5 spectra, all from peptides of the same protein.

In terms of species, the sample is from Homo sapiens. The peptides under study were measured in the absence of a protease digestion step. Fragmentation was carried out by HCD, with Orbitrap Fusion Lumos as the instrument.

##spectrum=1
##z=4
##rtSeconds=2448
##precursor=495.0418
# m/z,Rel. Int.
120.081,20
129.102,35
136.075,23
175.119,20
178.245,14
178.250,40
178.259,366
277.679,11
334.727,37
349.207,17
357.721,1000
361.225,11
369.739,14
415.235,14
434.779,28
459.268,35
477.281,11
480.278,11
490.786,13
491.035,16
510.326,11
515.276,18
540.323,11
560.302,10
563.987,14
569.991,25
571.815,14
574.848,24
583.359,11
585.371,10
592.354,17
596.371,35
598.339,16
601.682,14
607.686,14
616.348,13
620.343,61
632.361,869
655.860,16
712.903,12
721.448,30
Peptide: LRQRLAPLAEDVRGNLR (prob. 99%)
Assignments: y1 = 175.119, y4 = 459.268, y6 2+ = 357.721, y7 2+ = 415.235, y9 2+ = 515.276, y10 2+ = 571.815, y11 2+ = 620.343, y12 2+ = 655.860, y15 3+ = 569.991, b4 2+ = 277.679, b6 2+ = 369.739, b9 2+ = 510.326, b10 2+ = 574.848, b11 2+ = 632.361, b15 3+ = 563.987, b16 3+ = 601.682, y5-NH3 = 598.339, y6-NH3 2+ = 349.207, b6-NH3 = 721.448, b6-NH3 2+ = 361.225, precursor-NH3 4+ = 490.786, precursor-NH3 4+ isotope = 491.035

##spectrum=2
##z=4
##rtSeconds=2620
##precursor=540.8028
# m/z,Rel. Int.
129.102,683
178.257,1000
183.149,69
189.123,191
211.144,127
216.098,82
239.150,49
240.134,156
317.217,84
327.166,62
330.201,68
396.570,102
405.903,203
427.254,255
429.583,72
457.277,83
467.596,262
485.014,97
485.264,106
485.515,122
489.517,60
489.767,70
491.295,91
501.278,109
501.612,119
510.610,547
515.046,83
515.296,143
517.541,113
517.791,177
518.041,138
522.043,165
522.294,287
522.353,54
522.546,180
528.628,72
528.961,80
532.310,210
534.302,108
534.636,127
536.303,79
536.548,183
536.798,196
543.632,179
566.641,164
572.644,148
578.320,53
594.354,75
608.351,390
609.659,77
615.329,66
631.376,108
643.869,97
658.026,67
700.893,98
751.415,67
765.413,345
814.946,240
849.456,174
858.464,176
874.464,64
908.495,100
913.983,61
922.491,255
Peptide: EELRARLLPHANEVSQKIG (prob. 99%)
Assignments: y2 = 189.123, y3 = 317.217, y5 = 532.310, y6 = 631.376, y8 = 874.464, b8 2+ = 491.295, b10 2+ = 608.351, b10 3+ = 405.903, b11 2+ = 643.869, b11 3+ = 429.583, b12 2+ = 700.893, b12 3+ = 467.596, b13 2+ = 765.413, b13 3+ = 510.610, b14 2+ = 814.946, b14 3+ = 543.632, b15 2+ = 858.464, b15 3+ = 572.644, b16 2+ = 922.491, b16 3+ = 615.329, b17 3+ = 658.026, b15-H2O 2+ = 849.456, b16-NH3 2+ = 913.983, precursor-H2O 4+ = 536.303, precursor-NH3 4+ = 536.548, internal LP-CO = 183.149, internal LP = 211.144, internal SQ = 216.098, internal SQKI = 457.277, precursor-NH3 4+ isotope = 536.798

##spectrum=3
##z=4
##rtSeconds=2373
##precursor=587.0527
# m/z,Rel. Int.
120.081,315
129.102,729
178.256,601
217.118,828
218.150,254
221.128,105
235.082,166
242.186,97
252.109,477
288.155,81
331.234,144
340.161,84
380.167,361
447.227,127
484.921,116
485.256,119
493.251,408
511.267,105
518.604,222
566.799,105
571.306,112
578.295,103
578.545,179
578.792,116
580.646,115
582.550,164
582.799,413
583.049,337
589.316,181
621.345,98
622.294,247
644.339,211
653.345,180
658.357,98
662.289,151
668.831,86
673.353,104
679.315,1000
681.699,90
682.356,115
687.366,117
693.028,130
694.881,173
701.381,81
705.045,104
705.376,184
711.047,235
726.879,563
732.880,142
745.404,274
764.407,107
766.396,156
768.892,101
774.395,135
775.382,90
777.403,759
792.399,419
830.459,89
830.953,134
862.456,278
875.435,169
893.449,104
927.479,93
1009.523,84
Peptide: NHQLEGLTFQM[Oxidation]KKNAEELKA (prob. 99%)
Assignments: y2 = 218.150, y3 = 331.234, y5 = 589.316, y7 = 774.395, y11 2+ = 653.345, y12 2+ = 726.879, y12 3+ = 484.921, y13 2+ = 777.403, y13 3+ = 518.604, y15 2+ = 862.456, b2 = 252.109, b3 = 380.167, b4 = 493.251, b5 = 622.294, b6 = 679.315, b6 2+ = 340.161, b7 = 792.399, b8 = 893.449, b8 2+ = 447.227, y5-H2O = 571.306, y11-CH4SO 2+ = 621.345, y11-H2O 2+ = 644.339, y12-CH4SO 2+ = 694.881, y13-CH4SO 2+ = 745.404, y13-NH3 2+ = 768.892, y15-CH4SO 2+ = 830.459, b2-NH3 = 235.082, b6-NH3 = 662.289, b8-H2O = 875.435, a7 = 764.407, precursor-H2O 4+ = 582.550, precursor-NH3 4+ = 582.799, internal LK = 242.186, immonium F = 120.081, y12 3+ isotope = 485.256, precursor-NH3 4+ isotope = 583.049

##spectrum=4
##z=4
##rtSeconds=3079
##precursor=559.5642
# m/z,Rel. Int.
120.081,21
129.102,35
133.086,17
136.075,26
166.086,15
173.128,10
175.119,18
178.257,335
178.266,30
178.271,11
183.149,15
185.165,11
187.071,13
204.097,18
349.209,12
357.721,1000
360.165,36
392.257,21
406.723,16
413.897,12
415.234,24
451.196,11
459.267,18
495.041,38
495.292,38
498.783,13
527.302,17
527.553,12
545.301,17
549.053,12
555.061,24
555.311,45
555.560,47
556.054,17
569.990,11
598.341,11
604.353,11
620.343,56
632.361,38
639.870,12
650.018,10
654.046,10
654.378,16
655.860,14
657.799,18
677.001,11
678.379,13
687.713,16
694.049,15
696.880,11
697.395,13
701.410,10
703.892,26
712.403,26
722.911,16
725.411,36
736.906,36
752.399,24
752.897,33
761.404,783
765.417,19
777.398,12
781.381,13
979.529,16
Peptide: EELRQRLAPLAEDVRGNLR (prob. 99%)
Assignments: y1 = 175.119, y4 = 459.267, y6 2+ = 357.721, y7 2+ = 415.234, y11 2+ = 620.343, y11 3+ = 413.897, y12 2+ = 655.860, y13 2+ = 712.403, y14 3+ = 527.302, y15 3+ = 569.990, y17 4+ = 495.041, b6 2+ = 406.723, b8 2+ = 498.783, b12 2+ = 703.892, b13 2+ = 761.404, b17 3+ = 650.018, b18 3+ = 687.713, y5-NH3 = 598.341, y6-NH3 2+ = 349.209, b8-NH3 = 979.529, b13-H2O 2+ = 752.399, b13-NH3 2+ = 752.897, precursor-H2O 4+ = 555.061, precursor-NH3 4+ = 555.311, y17 4+ isotope = 495.292, precursor-NH3 4+ isotope = 555.560

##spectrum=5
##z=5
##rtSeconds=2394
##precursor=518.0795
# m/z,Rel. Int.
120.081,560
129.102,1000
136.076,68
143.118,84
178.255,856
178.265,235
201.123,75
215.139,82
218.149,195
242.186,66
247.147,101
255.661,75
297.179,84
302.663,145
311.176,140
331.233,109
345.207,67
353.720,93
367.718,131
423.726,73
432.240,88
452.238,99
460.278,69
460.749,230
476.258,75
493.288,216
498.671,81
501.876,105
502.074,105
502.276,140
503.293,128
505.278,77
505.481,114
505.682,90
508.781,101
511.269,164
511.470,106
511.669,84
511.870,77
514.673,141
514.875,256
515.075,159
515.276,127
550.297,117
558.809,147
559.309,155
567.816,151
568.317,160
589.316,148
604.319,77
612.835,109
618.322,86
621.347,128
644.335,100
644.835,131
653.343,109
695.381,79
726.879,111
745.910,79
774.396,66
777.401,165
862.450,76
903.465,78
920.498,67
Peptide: KLNHQLEGLTFQM[Oxidation]KKNAEELKA (prob. 99%)
Assignments: y2 = 218.149, y3 = 331.233, y4 = 460.278, y5 = 589.316, y7 = 774.396, y11 2+ = 653.343, y12 2+ = 726.879, y13 2+ = 777.401, y15 2+ = 862.450, y16 3+ = 618.322, b2 = 242.186, b4 = 493.288, b4 2+ = 247.147, b5 = 621.347, b5 2+ = 311.176, b6 2+ = 367.718, b7 2+ = 432.240, b8 = 920.498, b8 2+ = 460.749, b10 2+ = 567.816, y2-NH3 = 201.123, y11-H2O 2+ = 644.335, y11-NH3 2+ = 644.835, b4-NH3 = 476.258, b5-NH3 = 604.319, b5-NH3 2+ = 302.663, b7-NH3 2+ = 423.726, b8-NH3 = 903.465, b8-NH3 2+ = 452.238, b9-NH3 2+ = 508.781, b10-H2O 2+ = 558.809, precursor-CH4SO 5+ = 505.278, precursor-NH3 5+ = 514.673, internal LT = 215.139, immonium F = 120.081, precursor-CH4SO 5+ isotope = 505.481, precursor-CH4SO 5+ 2nd isotope = 505.682, precursor-NH3 5+ isotope = 514.875, precursor-NH3 5+ 2nd isotope = 515.075, precursor-NH3 5+ 3rd isotope = 515.276, b10-H2O 2+ isotope = 559.309, b10 2+ isotope = 568.317

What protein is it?
Apolipoprotein A-IV (APOA4, P06727).

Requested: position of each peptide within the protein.
EELRARLLPHANEVSQKIG (107-125), KLNHQLEGLTFQMKKNAEELKA (233-254), NHQLEGLTFQMKKNAEELKA (235-254), EELRQRLAPLAEDVRGNLR (261-279), LRQRLAPLAEDVRGNLR (263-279).

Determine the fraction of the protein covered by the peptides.
Covered: 60 of 396 residues = 15%.